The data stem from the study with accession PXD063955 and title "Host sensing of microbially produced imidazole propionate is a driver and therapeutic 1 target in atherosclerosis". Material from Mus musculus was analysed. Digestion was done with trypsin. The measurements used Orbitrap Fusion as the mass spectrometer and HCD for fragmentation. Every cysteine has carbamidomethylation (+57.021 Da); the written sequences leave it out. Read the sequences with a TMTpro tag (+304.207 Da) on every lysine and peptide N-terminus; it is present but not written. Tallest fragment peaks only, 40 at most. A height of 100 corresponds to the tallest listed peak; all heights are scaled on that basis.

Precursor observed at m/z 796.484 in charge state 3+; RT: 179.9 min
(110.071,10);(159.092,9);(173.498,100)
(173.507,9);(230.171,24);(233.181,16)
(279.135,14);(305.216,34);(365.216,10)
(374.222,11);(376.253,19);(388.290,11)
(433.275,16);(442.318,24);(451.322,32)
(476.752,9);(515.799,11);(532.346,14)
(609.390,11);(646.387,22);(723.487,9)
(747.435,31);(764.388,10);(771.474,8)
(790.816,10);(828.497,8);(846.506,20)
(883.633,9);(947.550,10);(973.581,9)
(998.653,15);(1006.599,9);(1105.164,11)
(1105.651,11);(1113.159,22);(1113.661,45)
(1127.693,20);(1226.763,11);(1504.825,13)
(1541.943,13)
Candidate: AGVNTVTTLVEN[Deamidated]KK
Confidence: secure, 99%
Chemical formula: C87[13C]21H186N20[15N]6O32
Calculated monoisotopic mass: 2386.4253 Da
Bonds covered: 12 of 13
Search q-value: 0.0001
Residues whose order the peaks leave open: T8-L9
Peak annotations:
| m/z | ion |
|---|---|
| 451.32 | y1+ |
| 883.63 | y2+ |
| 442.32 | y2++ |
| 998.65 | y3+ |
| 1127.69 | y4+ |
| 1226.76 | y5+ |
| 1541.94 | y8+ |
| 771.47 | y8++ |
| 1006.60 | y13++ |
| 376.25 | b1+ |
| 433.28 | b2+ |
| 532.35 | b3+ |
| 646.39 | b4+ |
| 747.44 | b5+ |
| 846.51 | b6+ |
| 947.55 | b7+ |
| 1504.83 | b12+ |
| 828.50 | b6-H2O+ |
| 790.82 | p-NH3+++ |
| 305.22 | tag ion |